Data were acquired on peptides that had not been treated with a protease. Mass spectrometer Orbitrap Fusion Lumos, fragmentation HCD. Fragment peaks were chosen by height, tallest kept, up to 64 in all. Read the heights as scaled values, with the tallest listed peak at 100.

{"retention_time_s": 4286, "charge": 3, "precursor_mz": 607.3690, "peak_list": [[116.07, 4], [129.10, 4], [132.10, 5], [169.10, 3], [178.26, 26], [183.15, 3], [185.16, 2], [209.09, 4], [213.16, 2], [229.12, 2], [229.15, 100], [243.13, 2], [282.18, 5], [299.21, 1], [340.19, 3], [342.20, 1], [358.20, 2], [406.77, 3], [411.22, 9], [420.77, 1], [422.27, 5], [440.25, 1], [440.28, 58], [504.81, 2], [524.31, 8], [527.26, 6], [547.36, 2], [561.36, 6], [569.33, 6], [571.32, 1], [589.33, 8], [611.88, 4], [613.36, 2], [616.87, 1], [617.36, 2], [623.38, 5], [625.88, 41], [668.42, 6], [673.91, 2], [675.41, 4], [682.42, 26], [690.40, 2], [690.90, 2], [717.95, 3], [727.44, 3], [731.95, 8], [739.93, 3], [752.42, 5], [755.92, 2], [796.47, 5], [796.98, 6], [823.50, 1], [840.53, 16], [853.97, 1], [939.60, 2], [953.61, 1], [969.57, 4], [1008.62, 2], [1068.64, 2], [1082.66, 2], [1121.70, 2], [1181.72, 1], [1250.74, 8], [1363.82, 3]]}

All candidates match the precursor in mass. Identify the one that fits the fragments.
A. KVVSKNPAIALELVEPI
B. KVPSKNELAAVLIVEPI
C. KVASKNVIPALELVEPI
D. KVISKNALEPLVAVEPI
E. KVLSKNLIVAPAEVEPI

C. The matched b and y ions number 14 for A, 11 for B, 17 for C, 8 for D and 8 for E.

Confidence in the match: 0.99
What each peak is: 132.10 -> y1; 229.15 -> y2; 358.20 -> y3; 299.21 -> b3; 727.44 -> b7; 840.53 -> b8; 420.77 -> b8^2+; 1008.62 -> b10; 504.81 -> b10^2+; 1121.70 -> b11; 561.36 -> b11^2+; 1250.74 -> b12; 625.88 -> b12^2+; 1363.82 -> b13; 682.42 -> b13^2+; 731.95 -> b14^2+; 796.47 -> b15^2+; 340.19 -> y3-H2O; 282.18 -> b3-NH3; 823.50 -> b8-NH3; 616.87 -> b12-H2O^2+; 617.36 -> b12-NH3^2+; 673.91 -> b13-NH3^2+; 169.10 -> int(PA); 185.16 -> int(VI-CO); 213.16 -> int(VI); 229.12 -> int(VE); 243.13 -> int(LE); 342.20 -> int(ELV); 411.22 -> int(PALE); 524.31 -> int(PALEL); 623.38 -> int(PALELV); 796.98 -> b15^2+ 13C